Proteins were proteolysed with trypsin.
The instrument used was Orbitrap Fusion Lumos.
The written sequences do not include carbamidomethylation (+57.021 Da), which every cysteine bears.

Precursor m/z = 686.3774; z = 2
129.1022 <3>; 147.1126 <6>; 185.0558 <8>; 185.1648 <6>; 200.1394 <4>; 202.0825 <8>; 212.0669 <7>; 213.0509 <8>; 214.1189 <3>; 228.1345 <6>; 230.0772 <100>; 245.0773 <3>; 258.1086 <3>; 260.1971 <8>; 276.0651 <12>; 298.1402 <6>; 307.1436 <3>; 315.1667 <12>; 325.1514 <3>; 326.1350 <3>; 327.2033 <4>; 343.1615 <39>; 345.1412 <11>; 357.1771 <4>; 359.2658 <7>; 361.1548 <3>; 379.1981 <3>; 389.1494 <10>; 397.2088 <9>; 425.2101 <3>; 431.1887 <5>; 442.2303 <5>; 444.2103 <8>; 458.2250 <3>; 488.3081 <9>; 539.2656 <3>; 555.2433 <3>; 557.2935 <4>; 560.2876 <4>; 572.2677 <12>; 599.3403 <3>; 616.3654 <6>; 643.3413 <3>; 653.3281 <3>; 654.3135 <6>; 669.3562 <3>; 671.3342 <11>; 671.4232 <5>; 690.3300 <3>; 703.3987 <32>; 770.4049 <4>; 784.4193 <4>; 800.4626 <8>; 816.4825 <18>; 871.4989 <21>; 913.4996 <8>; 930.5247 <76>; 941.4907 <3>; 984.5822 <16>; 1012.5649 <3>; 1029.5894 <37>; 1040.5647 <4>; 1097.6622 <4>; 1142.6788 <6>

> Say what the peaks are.
y1-H2O at 129.1022 | y1 at 147.1126 | internal NL-CO at 200.1394 | a2 at 202.0825 | b2-H2O at 212.0669 | b2-NH3 at 213.0509 | internal VN at 214.1189 | internal NL at 228.1345 | b2 at 230.0772 | internal QE at 258.1086 | y2 at 260.1971 | a3 at 315.1667 | b3-H2O at 325.1514 | b3-NH3 at 326.1350 | internal NLV at 327.2033 | b3 at 343.1615 | internal SQE at 345.1412 | internal QEV at 357.1771 | y3 at 359.2658 | b4 at 442.2303 | internal SQEV at 444.2103 | internal LSQE at 458.2250 | y4 at 488.3081 | y5-NH3 at 599.3403 | y5 at 616.3654 | b6 at 669.3562 | y6 at 703.3987 | y7 at 816.4825 | y8-NH3 at 913.4996 | y8 at 930.5247 | y9-NH3 at 1012.5649 | y9 at 1029.5894 | y10 at 1142.6788

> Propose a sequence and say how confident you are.
* DNLVNLSQEVLK 99%